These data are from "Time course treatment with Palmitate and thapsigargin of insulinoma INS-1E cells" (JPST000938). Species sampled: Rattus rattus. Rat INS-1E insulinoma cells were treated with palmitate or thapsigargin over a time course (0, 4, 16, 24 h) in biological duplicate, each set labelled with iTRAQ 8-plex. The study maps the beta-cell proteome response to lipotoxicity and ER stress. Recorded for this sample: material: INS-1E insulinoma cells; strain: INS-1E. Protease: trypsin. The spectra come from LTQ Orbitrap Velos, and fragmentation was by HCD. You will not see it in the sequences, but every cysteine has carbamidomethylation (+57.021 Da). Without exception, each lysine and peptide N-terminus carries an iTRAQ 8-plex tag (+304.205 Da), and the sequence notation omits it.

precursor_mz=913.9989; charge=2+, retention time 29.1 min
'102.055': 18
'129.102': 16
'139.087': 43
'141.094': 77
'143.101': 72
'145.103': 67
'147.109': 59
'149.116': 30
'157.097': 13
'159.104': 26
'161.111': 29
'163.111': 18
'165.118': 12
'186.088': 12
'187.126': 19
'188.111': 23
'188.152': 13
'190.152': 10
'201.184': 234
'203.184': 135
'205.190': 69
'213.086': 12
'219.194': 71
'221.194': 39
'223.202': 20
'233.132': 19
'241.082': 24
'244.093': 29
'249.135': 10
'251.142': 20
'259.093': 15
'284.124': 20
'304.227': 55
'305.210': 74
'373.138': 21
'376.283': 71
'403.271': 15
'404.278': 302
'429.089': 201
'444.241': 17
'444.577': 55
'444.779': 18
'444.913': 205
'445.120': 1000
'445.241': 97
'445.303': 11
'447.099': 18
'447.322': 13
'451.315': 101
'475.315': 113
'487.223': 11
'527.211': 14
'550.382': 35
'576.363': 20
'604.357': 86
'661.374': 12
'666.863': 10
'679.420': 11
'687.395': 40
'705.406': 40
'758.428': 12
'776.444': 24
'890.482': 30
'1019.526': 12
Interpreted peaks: y1 (451.315), y2 (550.382), y3 (679.420), b1 (404.278), b2 (475.315), b3 (604.357), b4 (705.406), b5 (776.444), b6 (890.482), b7 (1019.526), b4-H2O (687.395), b5-H2O (758.428), a1 (376.283), a2 (447.322), a3 (576.363), int(NEE) (373.138), imm. E (102.055), whole tag (305.210)
Candidates:
1. VAETANEEEVK (secure)
Mods: only the fixed ones | Error: -2.8 ppm | Bond coverage: 10 of 10 | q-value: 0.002 | From protein: ATP-binding cassette sub-family E member 1 (Abce1, A6IYH8) | Precursor neutral mass: 1825.983 Da | Order taken from the database: none